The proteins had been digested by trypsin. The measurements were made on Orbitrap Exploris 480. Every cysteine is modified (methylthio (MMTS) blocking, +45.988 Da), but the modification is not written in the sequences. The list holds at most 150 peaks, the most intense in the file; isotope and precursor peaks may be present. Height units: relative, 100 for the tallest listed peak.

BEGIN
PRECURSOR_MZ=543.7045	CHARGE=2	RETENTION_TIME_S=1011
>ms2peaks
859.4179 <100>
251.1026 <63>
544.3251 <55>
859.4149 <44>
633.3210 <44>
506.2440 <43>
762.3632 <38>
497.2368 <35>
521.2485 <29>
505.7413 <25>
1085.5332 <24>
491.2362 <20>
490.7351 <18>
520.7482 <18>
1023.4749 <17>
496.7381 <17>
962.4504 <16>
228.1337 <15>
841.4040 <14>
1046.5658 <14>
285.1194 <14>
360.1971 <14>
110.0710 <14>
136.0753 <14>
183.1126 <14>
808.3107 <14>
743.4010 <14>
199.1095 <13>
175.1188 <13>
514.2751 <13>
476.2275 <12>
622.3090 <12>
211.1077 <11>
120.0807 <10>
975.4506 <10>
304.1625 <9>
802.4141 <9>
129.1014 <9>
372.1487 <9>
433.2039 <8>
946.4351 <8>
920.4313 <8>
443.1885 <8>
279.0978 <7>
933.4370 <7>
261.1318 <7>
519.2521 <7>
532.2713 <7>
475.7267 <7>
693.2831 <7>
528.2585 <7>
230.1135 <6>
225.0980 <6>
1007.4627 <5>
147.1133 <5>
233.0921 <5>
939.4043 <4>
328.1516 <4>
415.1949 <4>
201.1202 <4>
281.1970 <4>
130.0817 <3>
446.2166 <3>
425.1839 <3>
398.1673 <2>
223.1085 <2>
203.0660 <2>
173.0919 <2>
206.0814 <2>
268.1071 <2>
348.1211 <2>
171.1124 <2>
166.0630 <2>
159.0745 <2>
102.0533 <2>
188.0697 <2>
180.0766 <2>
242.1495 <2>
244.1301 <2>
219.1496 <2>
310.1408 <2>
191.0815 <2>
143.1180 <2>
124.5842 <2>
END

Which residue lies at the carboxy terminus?
Glutamate, i.e. E.

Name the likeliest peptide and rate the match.
1) DYDSYASHE [confident, 99%]

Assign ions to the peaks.
110.0710	Imm-H
136.0753	Imm-Y
251.1026	a2
279.0978	b2
285.1194	y2
372.1487	y3
443.1885	y4
693.2831	y6
808.3107	y7